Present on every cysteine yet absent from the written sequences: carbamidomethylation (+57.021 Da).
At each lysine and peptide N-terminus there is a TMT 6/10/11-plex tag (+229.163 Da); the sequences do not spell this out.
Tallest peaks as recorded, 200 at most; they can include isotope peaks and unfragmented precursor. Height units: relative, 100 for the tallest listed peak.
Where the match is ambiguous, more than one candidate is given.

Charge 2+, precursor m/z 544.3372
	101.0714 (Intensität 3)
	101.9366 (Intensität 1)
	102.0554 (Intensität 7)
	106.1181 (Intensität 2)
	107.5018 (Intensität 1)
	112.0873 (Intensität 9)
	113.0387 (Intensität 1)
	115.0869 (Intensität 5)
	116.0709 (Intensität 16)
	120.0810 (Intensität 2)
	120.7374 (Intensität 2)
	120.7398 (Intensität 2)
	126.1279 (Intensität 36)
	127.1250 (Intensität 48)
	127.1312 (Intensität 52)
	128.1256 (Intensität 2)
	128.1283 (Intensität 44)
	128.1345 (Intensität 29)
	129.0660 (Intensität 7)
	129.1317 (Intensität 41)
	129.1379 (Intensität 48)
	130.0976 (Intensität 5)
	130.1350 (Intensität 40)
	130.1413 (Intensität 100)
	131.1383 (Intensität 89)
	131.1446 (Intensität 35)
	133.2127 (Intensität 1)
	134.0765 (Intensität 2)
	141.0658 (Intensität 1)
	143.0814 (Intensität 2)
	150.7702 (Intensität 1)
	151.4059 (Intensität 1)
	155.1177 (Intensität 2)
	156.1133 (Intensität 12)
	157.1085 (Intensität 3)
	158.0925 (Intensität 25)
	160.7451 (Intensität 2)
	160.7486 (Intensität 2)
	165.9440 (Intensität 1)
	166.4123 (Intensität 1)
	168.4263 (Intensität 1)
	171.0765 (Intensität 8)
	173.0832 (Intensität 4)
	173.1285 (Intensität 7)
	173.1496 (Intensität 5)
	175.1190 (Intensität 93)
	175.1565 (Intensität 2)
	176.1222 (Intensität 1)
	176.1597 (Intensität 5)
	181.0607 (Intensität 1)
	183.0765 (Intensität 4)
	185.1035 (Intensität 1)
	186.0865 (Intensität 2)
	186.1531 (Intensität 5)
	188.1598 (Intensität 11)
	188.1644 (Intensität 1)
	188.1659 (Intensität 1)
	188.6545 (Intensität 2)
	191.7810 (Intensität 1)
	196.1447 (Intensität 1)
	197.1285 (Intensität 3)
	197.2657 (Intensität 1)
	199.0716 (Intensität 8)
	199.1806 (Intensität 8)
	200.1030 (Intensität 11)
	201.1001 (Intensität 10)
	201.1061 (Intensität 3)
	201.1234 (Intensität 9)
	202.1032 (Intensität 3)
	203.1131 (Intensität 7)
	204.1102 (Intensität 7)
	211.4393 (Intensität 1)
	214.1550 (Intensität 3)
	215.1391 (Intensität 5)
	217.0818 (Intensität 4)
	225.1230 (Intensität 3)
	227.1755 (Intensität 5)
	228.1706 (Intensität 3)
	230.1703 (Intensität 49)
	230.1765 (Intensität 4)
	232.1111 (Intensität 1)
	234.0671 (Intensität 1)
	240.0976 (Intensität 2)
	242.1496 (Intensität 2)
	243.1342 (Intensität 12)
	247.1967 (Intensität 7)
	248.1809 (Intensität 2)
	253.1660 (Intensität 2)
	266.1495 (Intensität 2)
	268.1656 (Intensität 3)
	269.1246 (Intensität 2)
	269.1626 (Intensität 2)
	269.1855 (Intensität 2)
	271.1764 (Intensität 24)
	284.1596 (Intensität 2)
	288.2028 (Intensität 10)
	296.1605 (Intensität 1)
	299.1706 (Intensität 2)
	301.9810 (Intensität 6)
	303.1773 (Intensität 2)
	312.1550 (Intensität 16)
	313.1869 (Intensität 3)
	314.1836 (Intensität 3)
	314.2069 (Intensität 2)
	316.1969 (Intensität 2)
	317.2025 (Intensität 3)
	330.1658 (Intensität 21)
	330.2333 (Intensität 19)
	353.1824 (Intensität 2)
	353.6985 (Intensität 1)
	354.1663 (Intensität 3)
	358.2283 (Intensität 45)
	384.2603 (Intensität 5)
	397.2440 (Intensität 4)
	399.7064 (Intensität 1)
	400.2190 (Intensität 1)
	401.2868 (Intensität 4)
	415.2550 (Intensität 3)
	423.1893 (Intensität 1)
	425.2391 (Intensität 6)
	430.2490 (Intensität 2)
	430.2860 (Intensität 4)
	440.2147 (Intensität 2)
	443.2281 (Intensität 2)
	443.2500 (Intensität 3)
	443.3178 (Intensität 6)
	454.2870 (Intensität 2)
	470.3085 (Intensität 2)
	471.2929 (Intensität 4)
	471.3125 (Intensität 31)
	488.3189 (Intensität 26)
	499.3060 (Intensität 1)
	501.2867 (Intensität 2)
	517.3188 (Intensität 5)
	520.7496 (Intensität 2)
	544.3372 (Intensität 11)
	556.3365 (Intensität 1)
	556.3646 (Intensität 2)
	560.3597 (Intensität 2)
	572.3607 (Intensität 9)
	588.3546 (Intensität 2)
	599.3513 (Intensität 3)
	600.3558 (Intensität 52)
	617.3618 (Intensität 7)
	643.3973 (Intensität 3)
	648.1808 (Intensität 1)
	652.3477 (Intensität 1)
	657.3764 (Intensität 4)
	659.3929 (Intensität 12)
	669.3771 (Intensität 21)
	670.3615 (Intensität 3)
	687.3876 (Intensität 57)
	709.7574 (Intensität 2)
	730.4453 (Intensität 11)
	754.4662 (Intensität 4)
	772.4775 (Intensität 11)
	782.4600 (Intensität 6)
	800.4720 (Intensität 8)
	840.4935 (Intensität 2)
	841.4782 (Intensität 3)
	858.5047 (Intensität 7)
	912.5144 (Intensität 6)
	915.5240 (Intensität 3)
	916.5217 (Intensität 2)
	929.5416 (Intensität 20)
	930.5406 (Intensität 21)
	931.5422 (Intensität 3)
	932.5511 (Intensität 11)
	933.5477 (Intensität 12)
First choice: QLESLIR
Estimated confidence: near certain, 99%
Could also be: none
Modified residues: only the fixed ones | Chemical formula: C45[13C]4H87N12[15N]O14 | Calculated mass: 1086.6600 Da | Error: -0.1 ppm | Cleavages seen: 6 of 6 | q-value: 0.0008 | Protein: DNA replication licensing factor MCM4 (dpa, Q26454) | Protein's organism: Drosophila melanogaster | Measured neutral mass: 1086.660 Da | Order not fixed by the main ion series: none
Peaks accounted for:
reporter: 130.1413
y1: 175.1190
reporter: 131.1383
b4: 687.3876
b3: 600.3558
reporter: 127.1312
intact tag: 230.1703
reporter: 127.1250
reporter: 129.1379
b1: 358.2283
reporter: 128.1283
reporter: 129.1317
reporter: 130.1350
reporter: 126.1279
reporter: 131.1446
b2: 471.3125
reporter: 128.1345
y4: 488.3189
y1-NH3: 158.0925
y2-NH3: 271.1764
b4-H2O: 669.3771
internal LES: 330.1658
a1: 330.2333
internal LES-H2O: 312.1550
internal LE: 243.1342
a4: 659.3929
y6: 730.4453
precursor^2+: 544.3372
a5: 772.4775
y2: 288.2028
a3: 572.3607
internal SL: 201.1234
imm. R-NH3: 112.0873
b5: 800.4720
internal LI-CO: 199.1806
internal ES-H2O: 199.0716
internal SL-CO: 173.1285
y5: 617.3618
imm. E: 102.0554
a2: 443.3178
b5-H2O: 782.4600
internal LE-CO: 215.1391
y3-NH3: 384.2603
internal LI: 227.1755
internal ES: 217.0818
y4-NH3: 471.2929
y3: 401.2868
internal LE-H2O: 225.1230
internal LESL: 443.2500
b4-NH3: 670.3615
imm. Q: 101.0714
y1-H2O: 157.1085
y5-H2O: 599.3513
internal SLI: 314.2069
y4-H2O: 470.3085
reporter: 128.1256
b2-NH3: 454.2870
y1 13C: 176.1222

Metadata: Species: Drosophila melanogaster. Sample details: material: whole embryos; time: 3-5 h after egg laying (post-MZT); extract: iPOND streptavidin pull-down of EdU-labelled nascent chromatin; multiplexed conditions: EdU pulse and thymidine chase replicates. Peptides were generated by digestion with trypsin. MS/MS fragmentation: HCD.